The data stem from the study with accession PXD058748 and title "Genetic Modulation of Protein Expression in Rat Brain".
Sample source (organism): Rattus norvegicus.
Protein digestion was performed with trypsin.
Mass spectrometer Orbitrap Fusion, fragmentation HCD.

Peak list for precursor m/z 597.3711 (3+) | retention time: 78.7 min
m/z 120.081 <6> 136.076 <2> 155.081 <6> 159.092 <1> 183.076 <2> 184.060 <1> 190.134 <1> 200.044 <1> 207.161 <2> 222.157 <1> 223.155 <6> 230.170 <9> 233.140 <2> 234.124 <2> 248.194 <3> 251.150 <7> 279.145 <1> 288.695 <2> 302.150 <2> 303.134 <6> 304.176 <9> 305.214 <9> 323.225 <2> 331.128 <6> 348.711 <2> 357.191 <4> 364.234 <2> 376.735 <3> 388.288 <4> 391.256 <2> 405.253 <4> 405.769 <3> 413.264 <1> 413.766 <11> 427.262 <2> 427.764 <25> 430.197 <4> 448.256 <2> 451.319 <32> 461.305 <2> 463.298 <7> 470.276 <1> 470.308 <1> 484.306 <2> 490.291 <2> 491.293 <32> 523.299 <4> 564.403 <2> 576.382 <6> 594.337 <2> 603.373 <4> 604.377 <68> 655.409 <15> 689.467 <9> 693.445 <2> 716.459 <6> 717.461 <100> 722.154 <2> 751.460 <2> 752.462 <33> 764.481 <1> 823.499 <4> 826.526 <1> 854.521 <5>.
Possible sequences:
  [TMTpro]-WLIHLAPGFK[TMTpro]	very strong, 99%
Modifications: a TMTpro tag on the N-terminus and a TMTpro tag on K10
Calculated mass: 1789.0900 Da
Backbone bonds with an ion: 8 of 9
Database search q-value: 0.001
Order not fixed by the main ion series: G8-F9
Identified fragments: 717.46 is b(3) | 604.38 is b(2) | 752.46 is y(4) | 451.32 is y(1) | 491.29 is b(1) | 427.76 is b(4)²⁺ | 655.41 is y(3) | 305.21 is whole tag | 689.47 is a(3) | 463.30 is a(1) | 251.15 is internal IH | 223.16 is internal IH-CO | 120.08 is imm F | 576.38 is a(2) | 155.08 is internal PG | 854.52 is b(4) | 823.50 is y(5) | 376.74 is y(4)²⁺ | 484.31 is b(5)²⁺ | 364.23 is internal LIH | 302.15 is internal PGF | 826.53 is a(4) | 159.09 is imm W